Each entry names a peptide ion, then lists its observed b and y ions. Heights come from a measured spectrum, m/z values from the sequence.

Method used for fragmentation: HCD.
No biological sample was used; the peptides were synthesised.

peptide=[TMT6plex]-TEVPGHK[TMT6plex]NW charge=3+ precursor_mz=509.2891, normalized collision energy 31
205.0972 | 5 y1
319.1401 | 11 y2
331.2179 | 5 b1
407.2321 | 27 y4^2+
425.7346 | 27 b6^2+
435.7428 | 2 y5^2+
460.2605 | 76 b2
484.2692 | 33 y6^2+
533.8034 | 4 y7^2+
559.3289 | 100 b3
604.3636 | 24 b7^2+
656.3817 | 6 b4
661.3851 | 6 b8^2+
676.3979 | 56 y3
713.4031 | 89 b5
813.4569 | 7 y4
850.4620 | 2 b6
870.4783 | 12 y5
967.5311 | 10 y6

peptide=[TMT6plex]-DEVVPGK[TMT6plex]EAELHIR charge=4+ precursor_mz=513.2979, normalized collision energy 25
269.6766 | 1 y4^2+
369.7165 | 1 y6^2+
425.2619 | 2 y3
460.2717 | 58 y10^3+
474.2397 | 10 b2
493.2945 | 3 y11^3+
538.3460 | 3 y4
573.3082 | 56 b3
612.8668 | 2 y8^2+
641.3774 | 8 y9^2+
656.8793 | 2 b8^2+
667.3886 | 3 y5
672.3766 | 26 b4
689.9039 | 100 y10^2+
738.4257 | 2 y6
739.4380 | 2 y11^2+
756.9191 | 3 b10^2+

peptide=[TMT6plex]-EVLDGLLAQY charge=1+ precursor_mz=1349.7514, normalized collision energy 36
359.2128 | 57 b1
458.2812 | 50 b2
571.3653 | 24 b3
686.3922 | 100 b4
743.4137 | 100 b5
856.4977 | 76 b6
969.5818 | 38 b7
1040.6189 | 14 b8
1168.6775 | 4 b9

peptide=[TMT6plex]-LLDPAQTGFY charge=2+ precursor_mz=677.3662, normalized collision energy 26
182.0812 | 15 y1
329.1496 | 37 y2
343.2543 | 3 b1
386.1711 | 7 y3
456.3383 | 7 b2
487.2187 | 16 y4
571.3653 | 73 b3
615.2773 | 4 y5
668.4180 | 7 b4
739.4551 | 76 b5
783.3672 | 4 y7
867.5137 | 89 b6
968.5614 | 32 b7
1025.5829 | 100 b8
1172.6512 | 9 b9

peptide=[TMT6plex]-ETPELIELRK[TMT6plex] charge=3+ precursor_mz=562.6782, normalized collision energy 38
266.6920 | 2 y2^2+
323.2341 | 100 y3^2+
359.2128 | 35 b1
376.2757 | 50 y1
387.7554 | 4 y4^2+
444.2974 | 3 y5^2+
460.2605 | 39 b2
500.8394 | 32 y6^2+
532.3768 | 2 y2
565.3608 | 2 y7^2+
613.8871 | 33 y8^2+
645.4609 | 4 y3
655.8795 | 5 b9^2+
664.4109 | 21 y9^2+
686.3558 | 66 b4
774.5035 | 4 y4
799.4399 | 45 b5
887.5876 | 3 y5
912.5240 | 13 b6
1041.5665 | 14 b7
1226.7670 | 4 y8

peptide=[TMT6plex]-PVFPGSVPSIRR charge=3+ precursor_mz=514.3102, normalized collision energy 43
175.1190 | 79 y1
222.6557 | 2 y3^2+
314.6981 | 51 y5^2+
327.2230 | 2 b1
331.2201 | 3 y2
364.2323 | 5 y6^2+
426.2914 | 90 b2
436.2591 | 2 y8^2+
484.7854 | 14 y9^2+
531.3362 | 7 y4
558.3196 | 7 y10^2+
573.3598 | 100 b3
628.3889 | 42 y5
670.4125 | 3 b4
727.4340 | 28 b5
814.4661 | 22 b6
871.5108 | 5 y8
913.5345 | 3 b7
968.5636 | 6 y9
1115.6320 | 2 y10
1214.7004 | 1 y11

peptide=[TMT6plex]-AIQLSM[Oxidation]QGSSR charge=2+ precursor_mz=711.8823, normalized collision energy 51
175.1190 | 46 y1
262.1510 | 16 y2
301.2073 | 100 b1
349.1830 | 6 y3
406.2045 | 11 y4
414.2914 | 63 b2
534.2631 | 7 y5
542.3500 | 69 b3
655.4340 | 17 b4
742.4661 | 10 b5

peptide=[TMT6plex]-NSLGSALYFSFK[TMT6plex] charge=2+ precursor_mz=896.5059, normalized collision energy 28
344.2131 | 57 b1
376.2757 | 74 y1
431.2452 | 46 b2
523.3442 | 32 y2
544.3292 | 81 b3
601.3507 | 30 b4
610.3762 | 70 y3
688.3827 | 45 b5
757.4446 | 72 y4
759.4199 | 56 b6
872.5039 | 100 b7
920.5079 | 85 y5
1033.5920 | 46 y6
1035.5673 | 68 b8
1104.6292 | 27 y7
1182.6356 | 37 b9
1191.6611 | 11 y8
1248.6826 | 68 y9
1269.6677 | 22 b10
1361.7666 | 18 y10
1416.7361 | 20 b11
1448.7987 | 23 y11

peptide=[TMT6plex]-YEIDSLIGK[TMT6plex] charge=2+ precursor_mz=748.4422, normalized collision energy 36
376.2757 | 31 y1
393.2336 | 35 b1
433.2972 | 79 y2
522.2761 | 75 b2
546.3813 | 42 y3
635.3602 | 21 b3
659.4653 | 11 y4
746.4974 | 63 y5
750.3871 | 100 b4
837.4192 | 57 b5
861.5243 | 31 y6
950.5032 | 57 b6
974.6083 | 20 y7
1063.5873 | 33 b7
1103.6510 | 22 y8
1120.6088 | 19 b8

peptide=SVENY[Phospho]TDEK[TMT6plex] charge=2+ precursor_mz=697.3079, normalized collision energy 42
187.1077 | 44 b2
316.1503 | 8 b3
376.2757 | 93 y1
505.3183 | 100 y2
620.3453 | 65 y3
721.3929 | 71 y4
964.4226 | 11 y5
1078.4656 | 8 y6

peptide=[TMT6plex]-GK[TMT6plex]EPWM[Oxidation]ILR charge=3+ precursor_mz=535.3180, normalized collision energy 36
175.1190 | 100 y1
287.1917 | 4 b1
288.2030 | 5 y2
322.7284 | 11 b2^2+
387.2497 | 95 b3^2+
401.2871 | 7 y3
435.7761 | 15 b4^2+
528.8157 | 66 b5^2+
548.3225 | 5 y4
602.3334 | 55 b6^2+
658.8755 | 21 b7^2+
659.3812 | 14 y8^2+
715.4175 | 15 b8^2+
773.4922 | 5 b3
831.4545 | 10 y6
960.4971 | 1 y7
1056.6243 | 1 b5

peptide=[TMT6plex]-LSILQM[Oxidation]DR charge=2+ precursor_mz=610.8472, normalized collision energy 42
175.1190 | 100 y1
290.1459 | 14 y2
343.2543 | 29 b1
430.2863 | 42 b2
543.3704 | 44 b3
656.4544 | 26 b4
784.5130 | 9 b5

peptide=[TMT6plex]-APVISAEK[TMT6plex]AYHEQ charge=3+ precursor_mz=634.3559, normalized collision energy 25
276.1190 | 9 y2
301.2073 | 18 b1
413.1779 | 60 y3
497.3285 | 7 b3
502.7718 | 11 y6^2+
567.2931 | 4 y7^2+
576.2413 | 16 y4
610.4125 | 7 b4
627.8947 | 40 b8^2+
646.3276 | 7 y9^2+
647.2784 | 11 y5
663.4133 | 60 b9^2+
697.4446 | 2 b5
744.9449 | 100 b10^2+
800.9302 | 9 y12^2+
813.4744 | 20 b11^2+
897.5243 | 2 b7

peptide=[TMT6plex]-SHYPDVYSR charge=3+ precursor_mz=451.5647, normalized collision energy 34
175.1190 | 18 y1
227.6342 | 14 b2^2+
262.1510 | 4 y2
309.1659 | 5 b3^2+
317.2022 | 12 b1
368.6848 | 35 y6^2+
415.2057 | 8 b5^2+
425.2143 | 15 y3
450.2165 | 2 y7^2+
454.2611 | 100 b2
464.7399 | 1 b6^2+
524.2827 | 34 y4
617.3245 | 18 b3
639.3097 | 30 y5
714.3773 | 7 b4
736.3624 | 45 y6
899.4258 | 1 y7